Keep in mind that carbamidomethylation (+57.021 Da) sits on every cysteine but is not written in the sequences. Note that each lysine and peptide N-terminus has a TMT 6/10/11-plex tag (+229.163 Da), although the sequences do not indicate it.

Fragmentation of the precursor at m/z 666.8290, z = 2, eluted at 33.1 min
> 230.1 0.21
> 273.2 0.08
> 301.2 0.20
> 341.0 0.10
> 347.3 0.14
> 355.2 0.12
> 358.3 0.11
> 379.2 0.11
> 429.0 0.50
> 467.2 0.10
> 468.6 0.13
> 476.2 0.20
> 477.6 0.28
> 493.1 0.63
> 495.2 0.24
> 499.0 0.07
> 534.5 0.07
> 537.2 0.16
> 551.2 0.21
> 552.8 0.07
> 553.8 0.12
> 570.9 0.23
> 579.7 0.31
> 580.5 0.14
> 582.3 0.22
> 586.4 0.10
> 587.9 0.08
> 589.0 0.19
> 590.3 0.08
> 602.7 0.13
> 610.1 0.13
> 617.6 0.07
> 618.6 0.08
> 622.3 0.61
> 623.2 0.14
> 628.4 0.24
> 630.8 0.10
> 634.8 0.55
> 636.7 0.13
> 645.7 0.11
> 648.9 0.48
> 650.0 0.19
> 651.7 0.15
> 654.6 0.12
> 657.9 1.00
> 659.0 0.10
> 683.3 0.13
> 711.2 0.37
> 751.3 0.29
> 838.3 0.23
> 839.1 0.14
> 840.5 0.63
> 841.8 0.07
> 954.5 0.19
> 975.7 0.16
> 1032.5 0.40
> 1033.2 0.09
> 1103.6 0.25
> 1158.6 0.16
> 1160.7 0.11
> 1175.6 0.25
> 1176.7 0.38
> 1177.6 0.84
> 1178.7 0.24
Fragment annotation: y3 at 379.2; y4 at 493.1; y5 at 622.3; y6 at 751.3; y7 at 838.3; y9 at 1032.5; b1 at 301.2; b2 at 358.3; b3 at 495.2; b4 at 582.3; b5 at 711.2; b6 at 840.5; b7 at 954.5; b9 at 1158.6; b9++ at 579.7; y4-NH3 at 476.2; a1 at 273.2; a3 at 467.2; parent-H2O++ at 657.9; y5 iso1 at 623.2; y7 iso1 at 839.1
Plausible peptides: {"AGHSEENFGR": 0.99}
Theoretical neutral mass: 1331.6421 Da
Bond coverage: 8 of 9
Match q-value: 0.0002
Neutral mass: 1331.643 Da
Order not shown by the fragments: F8-G9

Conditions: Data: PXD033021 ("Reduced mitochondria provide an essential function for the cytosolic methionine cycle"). Source organism: Paratrimastix pyriformis. The sample: material: cells; tmt channels: differential centrifugation subcellular fractions (LOPIT). Proteolytic enzyme: trypsin. MS2 spectra: CID, acquired on Orbitrap Fusion. MS2 resolution: low (0.5 m/z tolerance).